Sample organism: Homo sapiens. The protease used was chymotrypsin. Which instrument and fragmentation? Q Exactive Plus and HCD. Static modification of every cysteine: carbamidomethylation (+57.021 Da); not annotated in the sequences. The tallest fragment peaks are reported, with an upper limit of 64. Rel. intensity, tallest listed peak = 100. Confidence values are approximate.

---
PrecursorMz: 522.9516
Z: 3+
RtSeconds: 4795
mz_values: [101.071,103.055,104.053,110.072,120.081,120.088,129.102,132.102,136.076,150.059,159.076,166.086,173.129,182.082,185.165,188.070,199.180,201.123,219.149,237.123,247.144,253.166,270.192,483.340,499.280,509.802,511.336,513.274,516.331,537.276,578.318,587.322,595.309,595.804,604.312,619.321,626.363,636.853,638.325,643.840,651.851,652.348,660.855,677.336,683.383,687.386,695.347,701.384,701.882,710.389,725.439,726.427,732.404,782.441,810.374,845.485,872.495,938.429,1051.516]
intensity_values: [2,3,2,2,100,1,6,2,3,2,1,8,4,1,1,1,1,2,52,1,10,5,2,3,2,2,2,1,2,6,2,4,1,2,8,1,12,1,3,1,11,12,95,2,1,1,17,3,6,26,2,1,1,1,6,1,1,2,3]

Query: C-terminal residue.
That is phenylalanine (F).

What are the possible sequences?
FVIRIQDGTGRSAF
Reliability: near certain

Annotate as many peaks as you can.
101.071 is imm Q | 120.081 is imm F | 159.076 is internal GT | 166.086 is y1 | 219.149 is a2 | 237.123 is y2 | 247.144 is b2 | 270.192 is internal IR | 511.336 is internal IRIQ | 513.274 is internal RIQD | 516.331 is b4 | 537.276 is y5 | 595.309 is y11-H2O++ | 595.804 is y11-NH3++ | 604.312 is y11++ | 638.325 is y6 | 651.851 is y12-H2O++ | 652.348 is y12-H2O++ isotope | 660.855 is y12++ | 677.336 is y7-H2O | 695.347 is y7 | 701.384 is b13++ | 701.882 is b13++ isotope | 710.389 is y13++ | 810.374 is y8 | 872.495 is b7 | 938.429 is y9 | 1051.516 is y10

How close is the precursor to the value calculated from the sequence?
The calculated value is m/z 522.9511, and the resulting error is +1.0 ppm.

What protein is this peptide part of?
Adaptin ear-binding coat-associated protein 1 (NECAP1, Q8NC96), residues 92 to 105.

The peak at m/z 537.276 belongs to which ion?
You are looking at y5 at m/z 537.276, which corresponds to the last 5 residues (GRSAF), charge 1+.